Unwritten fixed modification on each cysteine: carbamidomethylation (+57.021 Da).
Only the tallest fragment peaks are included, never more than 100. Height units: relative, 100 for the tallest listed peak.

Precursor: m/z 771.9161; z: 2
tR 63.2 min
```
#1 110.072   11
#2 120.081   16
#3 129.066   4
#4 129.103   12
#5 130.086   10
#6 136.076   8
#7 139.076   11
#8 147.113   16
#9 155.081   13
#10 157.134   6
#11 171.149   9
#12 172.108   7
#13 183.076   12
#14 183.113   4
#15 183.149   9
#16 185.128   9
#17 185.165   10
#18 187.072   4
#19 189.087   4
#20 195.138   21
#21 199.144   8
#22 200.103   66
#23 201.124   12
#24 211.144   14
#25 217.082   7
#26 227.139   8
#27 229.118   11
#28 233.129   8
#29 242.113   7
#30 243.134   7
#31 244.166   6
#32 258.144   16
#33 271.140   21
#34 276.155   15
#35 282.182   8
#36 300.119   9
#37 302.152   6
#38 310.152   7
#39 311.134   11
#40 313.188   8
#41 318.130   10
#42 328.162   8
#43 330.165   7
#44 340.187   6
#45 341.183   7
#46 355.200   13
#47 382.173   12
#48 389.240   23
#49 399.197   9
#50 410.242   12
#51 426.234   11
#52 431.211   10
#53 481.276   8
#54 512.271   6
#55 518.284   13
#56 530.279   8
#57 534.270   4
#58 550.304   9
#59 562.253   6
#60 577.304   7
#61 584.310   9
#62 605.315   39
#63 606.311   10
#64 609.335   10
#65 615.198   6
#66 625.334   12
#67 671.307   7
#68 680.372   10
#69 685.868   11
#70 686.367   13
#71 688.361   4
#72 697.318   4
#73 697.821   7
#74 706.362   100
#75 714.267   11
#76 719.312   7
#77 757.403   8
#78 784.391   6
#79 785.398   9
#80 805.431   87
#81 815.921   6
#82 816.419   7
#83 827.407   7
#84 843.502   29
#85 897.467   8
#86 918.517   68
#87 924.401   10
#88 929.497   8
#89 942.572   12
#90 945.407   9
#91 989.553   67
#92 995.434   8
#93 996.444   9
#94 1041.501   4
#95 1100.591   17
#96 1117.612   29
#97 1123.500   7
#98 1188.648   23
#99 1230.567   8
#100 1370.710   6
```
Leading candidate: (ac)-LAQAQALVTSELEK
Match confidence: fairly high
Alternatives: none
PTMs: acetylation on the N-terminus
Molecular formula: C67H115N17O24
Precursor error: -8.1 ppm
Intensity explained: 61%
Bonds covered: 12 of 13
Organism: Homo sapiens
Observed mass: 1541.818 Da
What each peak is: 706.362 is y6, 805.431 is y7, 918.517 is y8, 989.553 is y9, 200.103 is int. AQ, 605.315 is y5, 1117.612 is y10, 389.240 is y3, 1188.648 is y11, 271.140 is int. AQA, 1100.591 is y10-NH3, 258.144 is y2-H2O, 147.113 is y1, 276.155 is y2, 518.284 is y4, 686.367 is y13-NH3^2 M+1, 355.200 is b3, 625.334 is b6, 129.103 is y1-H2O, 201.124 is int. VT, 685.868 is y13-NH3^2, 426.234 is b4, 431.211 is int. TSEL, 130.086 is y1-NH3, 318.130 is int. TSE, 399.197 is int. AQAQ, 185.128 is int. AL, 300.119 is int. TSE-H2O, 550.304 is y10-H2O^2, 328.162 is int. QAQ, 313.188 is int. QAL, 227.139 is b2, 199.144 is a2, 330.165 is int. SEL, 217.082 is int. SE, 243.134 is int. EL, 172.108 is int. AQ-CO, 1370.710 is y13-NH3, 157.134 is int. AL-CO, 183.113 is int. VT-H2O, 189.087 is int. TS

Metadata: Taxonomy: Homo sapiens. Spectra were acquired by HCD fragmentation.